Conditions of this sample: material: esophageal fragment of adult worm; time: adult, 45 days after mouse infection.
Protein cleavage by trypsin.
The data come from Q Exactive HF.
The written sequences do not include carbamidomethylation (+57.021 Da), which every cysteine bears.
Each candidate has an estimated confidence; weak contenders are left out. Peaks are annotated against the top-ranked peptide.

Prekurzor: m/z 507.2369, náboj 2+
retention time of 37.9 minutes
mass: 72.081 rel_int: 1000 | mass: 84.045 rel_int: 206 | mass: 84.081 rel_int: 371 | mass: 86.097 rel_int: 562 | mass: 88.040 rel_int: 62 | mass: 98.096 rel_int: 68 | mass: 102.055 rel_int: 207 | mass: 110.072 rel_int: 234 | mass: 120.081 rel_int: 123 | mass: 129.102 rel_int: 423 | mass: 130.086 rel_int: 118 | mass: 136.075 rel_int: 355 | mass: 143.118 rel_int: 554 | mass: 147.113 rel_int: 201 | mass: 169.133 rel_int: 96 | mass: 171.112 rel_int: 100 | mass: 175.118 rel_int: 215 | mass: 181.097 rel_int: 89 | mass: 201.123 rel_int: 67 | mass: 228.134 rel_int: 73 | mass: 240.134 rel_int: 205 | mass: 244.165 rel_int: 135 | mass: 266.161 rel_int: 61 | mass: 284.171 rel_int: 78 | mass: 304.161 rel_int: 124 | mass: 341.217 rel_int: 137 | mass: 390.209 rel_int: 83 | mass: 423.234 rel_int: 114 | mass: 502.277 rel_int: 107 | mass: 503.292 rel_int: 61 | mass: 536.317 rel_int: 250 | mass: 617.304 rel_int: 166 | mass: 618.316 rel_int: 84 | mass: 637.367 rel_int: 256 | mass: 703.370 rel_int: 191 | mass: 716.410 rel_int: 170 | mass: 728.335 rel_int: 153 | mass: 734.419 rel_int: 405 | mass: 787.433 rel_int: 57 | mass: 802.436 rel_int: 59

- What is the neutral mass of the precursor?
  The calculation (m/z − 1.00728) × 2 returns 1012.459 Da.

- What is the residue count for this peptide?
  A total of 9 residues.

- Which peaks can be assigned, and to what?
  147.113 → y1 +K
284.171 → y2 +H
502.277 → y4 +AF
617.304 → y5 +D
129.102 → y1-H2O
130.086 → y1-NH3
266.161 → y2-H2O
728.335 → y6-H2O
84.045 → a1
240.134 → a3
72.081 → imm V
84.081 → imm K-NH3
88.040 → imm D
102.055 → imm E
110.072 → imm H
120.081 → imm F

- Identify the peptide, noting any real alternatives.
  * (pyro)-QGVEDAFHK (99%)

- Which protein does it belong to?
  small monomeric GTPase (Smras1, Q26560), residues 150 to 158; it is shared, with other genes numbering 1.